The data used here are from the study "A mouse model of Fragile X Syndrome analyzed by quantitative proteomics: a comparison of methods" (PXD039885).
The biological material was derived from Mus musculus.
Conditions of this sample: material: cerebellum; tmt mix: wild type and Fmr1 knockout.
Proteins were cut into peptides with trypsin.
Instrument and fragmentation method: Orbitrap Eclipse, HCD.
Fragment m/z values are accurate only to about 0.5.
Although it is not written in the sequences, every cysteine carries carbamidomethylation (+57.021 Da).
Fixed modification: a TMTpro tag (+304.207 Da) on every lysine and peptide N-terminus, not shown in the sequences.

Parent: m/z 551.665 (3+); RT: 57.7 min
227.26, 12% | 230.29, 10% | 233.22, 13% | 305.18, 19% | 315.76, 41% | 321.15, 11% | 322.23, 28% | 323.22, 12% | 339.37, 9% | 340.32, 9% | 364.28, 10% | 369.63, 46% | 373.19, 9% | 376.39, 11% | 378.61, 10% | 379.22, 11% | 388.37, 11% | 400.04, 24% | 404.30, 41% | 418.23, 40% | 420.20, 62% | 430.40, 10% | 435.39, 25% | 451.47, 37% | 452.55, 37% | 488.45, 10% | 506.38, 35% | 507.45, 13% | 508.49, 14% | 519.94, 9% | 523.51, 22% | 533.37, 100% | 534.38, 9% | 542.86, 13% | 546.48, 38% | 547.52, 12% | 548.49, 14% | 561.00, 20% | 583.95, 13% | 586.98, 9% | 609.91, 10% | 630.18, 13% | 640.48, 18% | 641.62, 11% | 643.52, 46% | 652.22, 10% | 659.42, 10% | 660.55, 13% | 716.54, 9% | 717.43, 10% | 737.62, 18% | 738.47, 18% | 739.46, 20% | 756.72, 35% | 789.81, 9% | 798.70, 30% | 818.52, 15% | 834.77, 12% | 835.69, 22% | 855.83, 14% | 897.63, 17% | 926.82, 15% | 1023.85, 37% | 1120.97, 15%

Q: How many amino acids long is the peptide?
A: It has 12 residues.

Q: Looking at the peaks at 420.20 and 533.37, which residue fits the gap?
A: The peaks are 113.17 apart, matching leucine or isoleucine (L/I) with residue mass 113.08.

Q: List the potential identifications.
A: DIPPAVLHAFLR
How sure: 0.99

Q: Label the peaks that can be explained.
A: 435.39 [y3]; 506.38 [y4]; 643.52 [y5]; 756.72 [y6]; 379.22 [y6^2]; 855.83 [y7]; 926.82 [y8]; 1023.85 [y9]; 1120.97 [y10]; 561.00 [y10^2]; 420.20 [b1]; 533.37 [b2]; 798.70 [b5]; 897.63 [b6]; 609.91 [b9^2]; 488.45 [y4-18]; 507.45 [y4 isotope]; 534.38 [b2 isotope]

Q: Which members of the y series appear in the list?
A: y3, y4, y5, y6, y7, y8, y9 and y10.